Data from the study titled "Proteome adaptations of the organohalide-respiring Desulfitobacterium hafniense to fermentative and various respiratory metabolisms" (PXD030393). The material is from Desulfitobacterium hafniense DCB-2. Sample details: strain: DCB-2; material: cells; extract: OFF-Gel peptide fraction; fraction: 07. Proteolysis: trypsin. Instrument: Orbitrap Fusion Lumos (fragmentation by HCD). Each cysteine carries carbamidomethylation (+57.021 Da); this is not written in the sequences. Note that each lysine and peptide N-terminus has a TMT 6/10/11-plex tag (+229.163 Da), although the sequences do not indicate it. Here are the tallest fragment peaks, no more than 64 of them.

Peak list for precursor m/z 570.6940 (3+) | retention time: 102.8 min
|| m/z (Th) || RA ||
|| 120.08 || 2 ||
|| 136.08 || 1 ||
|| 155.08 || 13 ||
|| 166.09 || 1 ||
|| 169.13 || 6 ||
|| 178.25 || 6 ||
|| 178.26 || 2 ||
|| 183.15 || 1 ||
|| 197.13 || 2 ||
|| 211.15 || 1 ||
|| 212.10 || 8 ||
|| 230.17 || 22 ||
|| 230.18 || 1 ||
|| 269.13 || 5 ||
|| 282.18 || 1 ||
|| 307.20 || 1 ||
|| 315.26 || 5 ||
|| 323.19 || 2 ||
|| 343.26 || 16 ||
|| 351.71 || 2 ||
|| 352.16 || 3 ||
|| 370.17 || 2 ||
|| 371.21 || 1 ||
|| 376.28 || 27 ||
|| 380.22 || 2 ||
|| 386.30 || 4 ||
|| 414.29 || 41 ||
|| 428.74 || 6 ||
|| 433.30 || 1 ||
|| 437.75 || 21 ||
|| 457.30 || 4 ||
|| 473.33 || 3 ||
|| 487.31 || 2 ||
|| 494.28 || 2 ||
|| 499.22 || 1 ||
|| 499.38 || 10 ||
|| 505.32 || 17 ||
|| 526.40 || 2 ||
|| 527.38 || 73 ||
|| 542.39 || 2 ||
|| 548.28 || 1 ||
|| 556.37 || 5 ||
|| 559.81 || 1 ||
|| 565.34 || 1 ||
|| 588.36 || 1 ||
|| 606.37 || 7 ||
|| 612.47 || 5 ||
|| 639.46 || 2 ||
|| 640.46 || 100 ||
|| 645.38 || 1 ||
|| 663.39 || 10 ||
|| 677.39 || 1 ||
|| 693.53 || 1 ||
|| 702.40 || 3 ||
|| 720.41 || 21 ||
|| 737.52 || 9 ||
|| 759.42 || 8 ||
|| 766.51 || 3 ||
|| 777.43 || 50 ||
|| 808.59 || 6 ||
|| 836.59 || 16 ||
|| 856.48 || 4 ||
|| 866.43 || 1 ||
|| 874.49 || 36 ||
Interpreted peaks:
- b4, 640.46
- b3, 527.38
- y6, 777.43
- b2, 414.29
- y7, 874.49
- y1, 376.28
- cleaved tag, 230.17
- y5, 720.41
- y7++, 437.75
- y2, 505.32
- b6, 836.59
- b1, 343.26
- internal PG, 155.08
- y4, 663.39
- a3, 499.38
- b5, 737.52
- internal PGG, 212.10
- y6-H2O, 759.42
- y3, 606.37
- internal PV-CO, 169.13
- a6, 808.59
- y7-H2O++, 428.74
- a1, 315.26
- a4, 612.47
- internal PGGG, 269.13
- y7-H2O, 856.48
- a2, 386.30
- y5-H2O, 702.40
- y2-H2O, 487.31
- y6-H2O++, 380.22
- internal PV, 197.13
- y4-H2O++, 323.19
- internal PGGGT, 370.17
- y5-H2O++, 351.71
- y3-H2O, 588.36
- internal PGGGTE, 499.22
- y4-H2O, 645.38
- internal LP-CO, 183.15
- internal LP, 211.15
Match: LAILPVPGGGTEK (confident, 99%)
Modified residues: only the fixed ones
Precursor mass error: +6.3 ppm
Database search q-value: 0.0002
Protein: Pyruvate phosphate dikinase PEP/pyruvate-binding (Dhaf_1117, B8FZV3)
Location: 244-256
Taxon: Desulfitobacterium hafniense
Observed mass: 1709.060 Da
Residues whose order the peaks leave open: none